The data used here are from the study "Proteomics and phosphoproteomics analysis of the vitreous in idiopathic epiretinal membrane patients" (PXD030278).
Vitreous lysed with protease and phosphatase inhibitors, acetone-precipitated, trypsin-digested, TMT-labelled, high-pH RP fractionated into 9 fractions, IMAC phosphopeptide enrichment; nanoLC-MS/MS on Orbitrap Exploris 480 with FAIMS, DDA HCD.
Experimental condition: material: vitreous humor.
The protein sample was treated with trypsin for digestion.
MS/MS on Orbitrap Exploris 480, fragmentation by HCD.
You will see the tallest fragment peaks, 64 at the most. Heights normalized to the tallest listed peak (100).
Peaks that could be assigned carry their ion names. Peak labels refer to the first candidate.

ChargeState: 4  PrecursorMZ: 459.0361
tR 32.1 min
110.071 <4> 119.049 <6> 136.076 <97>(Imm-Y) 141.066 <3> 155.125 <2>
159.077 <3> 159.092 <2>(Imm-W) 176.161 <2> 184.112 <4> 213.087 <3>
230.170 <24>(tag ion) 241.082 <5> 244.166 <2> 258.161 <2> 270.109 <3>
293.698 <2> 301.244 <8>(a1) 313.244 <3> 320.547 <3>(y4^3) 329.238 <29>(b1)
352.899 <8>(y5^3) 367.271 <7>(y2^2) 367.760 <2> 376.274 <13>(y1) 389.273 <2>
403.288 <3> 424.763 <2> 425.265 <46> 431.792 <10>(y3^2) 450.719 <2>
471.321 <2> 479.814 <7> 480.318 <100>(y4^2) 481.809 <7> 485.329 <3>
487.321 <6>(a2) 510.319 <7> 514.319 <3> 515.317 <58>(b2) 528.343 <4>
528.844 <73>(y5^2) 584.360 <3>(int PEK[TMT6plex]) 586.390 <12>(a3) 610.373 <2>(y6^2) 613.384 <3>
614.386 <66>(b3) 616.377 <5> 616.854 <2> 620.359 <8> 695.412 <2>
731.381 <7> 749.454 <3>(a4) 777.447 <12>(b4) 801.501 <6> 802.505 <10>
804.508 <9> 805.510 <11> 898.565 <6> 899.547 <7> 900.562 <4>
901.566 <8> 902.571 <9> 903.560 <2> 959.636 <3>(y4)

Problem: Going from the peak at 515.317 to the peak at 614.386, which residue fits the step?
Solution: A residue mass of 99.068, that of valine (V), matches the observed gap of 99.069.

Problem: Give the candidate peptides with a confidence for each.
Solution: [TMT6plex]-VWVYPPEK[TMT6plex]K[TMT6plex], 0.99

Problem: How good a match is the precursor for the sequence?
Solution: Since the calculated m/z is 459.0365, the error works out to -0.9 ppm.

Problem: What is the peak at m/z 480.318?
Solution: The signal at m/z 480.318 corresponds to y4^2, namely the last 4 residues (PEKK), charge 2+.

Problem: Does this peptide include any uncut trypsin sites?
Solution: Cleavage did not occur after K8; the total is 1.

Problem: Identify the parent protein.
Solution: Hemopexin (HPX, P02790), residues 116 to 124.